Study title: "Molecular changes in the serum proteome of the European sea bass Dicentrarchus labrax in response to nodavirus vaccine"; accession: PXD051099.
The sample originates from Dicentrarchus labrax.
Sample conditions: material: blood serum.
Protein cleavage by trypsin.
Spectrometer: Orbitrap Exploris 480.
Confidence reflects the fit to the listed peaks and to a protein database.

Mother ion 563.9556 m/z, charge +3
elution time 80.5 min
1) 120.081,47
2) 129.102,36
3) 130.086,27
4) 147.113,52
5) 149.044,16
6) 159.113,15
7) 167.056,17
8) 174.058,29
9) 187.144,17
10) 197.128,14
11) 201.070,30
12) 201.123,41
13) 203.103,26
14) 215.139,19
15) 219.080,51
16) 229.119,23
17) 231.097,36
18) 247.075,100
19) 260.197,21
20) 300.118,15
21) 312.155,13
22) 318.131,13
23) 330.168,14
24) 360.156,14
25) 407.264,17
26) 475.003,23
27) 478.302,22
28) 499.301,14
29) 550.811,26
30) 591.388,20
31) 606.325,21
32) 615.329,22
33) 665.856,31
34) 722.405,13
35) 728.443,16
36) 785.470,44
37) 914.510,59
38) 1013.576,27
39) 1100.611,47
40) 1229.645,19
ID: MDLTESVEGHLAFLK, probability 0.99
Species: Dicentrarchus labrax
Observed mass: 1688.845 Da
Order taken from the database: M1-D2
Ions assigned: b_2 (247.075) | y_8 (914.510) | y_1 (147.113) | a_2 (219.080) | y_10 (1100.611) | Imm-F (120.081) | y_7 (785.470) | DL-CO internal (201.123) | y_1-H2O (129.102) | TE internal (231.097) | y_12^2 (665.856) | y_1-NH3 (130.086) | y_9 (1013.576) | TE-CO internal (203.103) | y_10^2 (550.811) | DL internal (229.119) | y_11^2 (615.329) | y_4 (478.302) | y_2 (260.197) | y_11-H2O^2 (606.325) | y_5 (591.388) | y_11 (1229.645) | LT internal (215.139) | y_3 (407.264) | LT-CO internal (187.144) | y_6 (728.443) | TES-H2O internal (300.118) | LT-H2O internal (197.128) | DLT internal (330.168) | b_3 (360.156) | y_13^2 (722.405) | TES internal (318.131) | DLT-H2O internal (312.155)